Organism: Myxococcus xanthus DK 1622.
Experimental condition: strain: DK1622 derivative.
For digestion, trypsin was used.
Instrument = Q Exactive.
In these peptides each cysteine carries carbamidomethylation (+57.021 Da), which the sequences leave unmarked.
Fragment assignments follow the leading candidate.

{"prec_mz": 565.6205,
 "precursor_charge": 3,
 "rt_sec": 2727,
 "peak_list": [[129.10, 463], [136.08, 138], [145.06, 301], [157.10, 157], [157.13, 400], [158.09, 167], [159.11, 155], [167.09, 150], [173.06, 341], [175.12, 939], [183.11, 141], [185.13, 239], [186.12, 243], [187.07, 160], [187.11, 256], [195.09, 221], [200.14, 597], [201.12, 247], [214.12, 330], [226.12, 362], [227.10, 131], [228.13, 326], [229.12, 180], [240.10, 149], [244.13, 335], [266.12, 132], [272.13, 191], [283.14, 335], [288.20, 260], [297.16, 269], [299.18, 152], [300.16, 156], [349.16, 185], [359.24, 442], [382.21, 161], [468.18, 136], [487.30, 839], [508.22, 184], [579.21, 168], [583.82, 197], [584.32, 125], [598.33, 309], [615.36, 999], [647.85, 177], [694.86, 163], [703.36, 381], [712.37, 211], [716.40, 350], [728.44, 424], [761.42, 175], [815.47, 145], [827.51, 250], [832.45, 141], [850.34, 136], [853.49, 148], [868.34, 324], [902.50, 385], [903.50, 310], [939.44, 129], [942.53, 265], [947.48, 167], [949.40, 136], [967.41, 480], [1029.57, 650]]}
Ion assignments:
129.10 internal GV-CO
145.06 a(2)
157.10 internal GV
157.13 internal AI-CO
158.09 y(1)-NH3
167.09 internal GH-CO
173.06 b(2)
175.12 y(1)
185.13 internal AI
195.09 internal GH
201.12 internal VE-CO
229.12 internal VE
244.13 a(3)
266.12 internal AGH
272.13 b(3)
288.20 y(2)
300.16 internal VEA
359.24 y(3)
487.30 y(4)
583.82 y(10)²⁺
598.33 y(5)-NH3
615.36 y(5)
647.85 y(12)²⁺
703.36 y(13)-H2O²⁺
712.37 y(13)²⁺
728.44 y(6)
827.51 y(7)
850.34 b(9)-H2O
868.34 b(9)
942.53 y(8)
949.40 b(10)-H2O
967.41 b(10)
1029.57 y(9)
Proposed sequence: N(+0.98)GVEAGHSDVLQQAIR [98%]
Modified residues: deamidation on N1 | Molecular formula: C70H115N23O26 | Mass error: +0.8 ppm | Bond coverage: 13 of 15 | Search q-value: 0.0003 | From protein: Iron-chelator utilization protein (MXAN_3639, Q1D697) | Residues: 200-215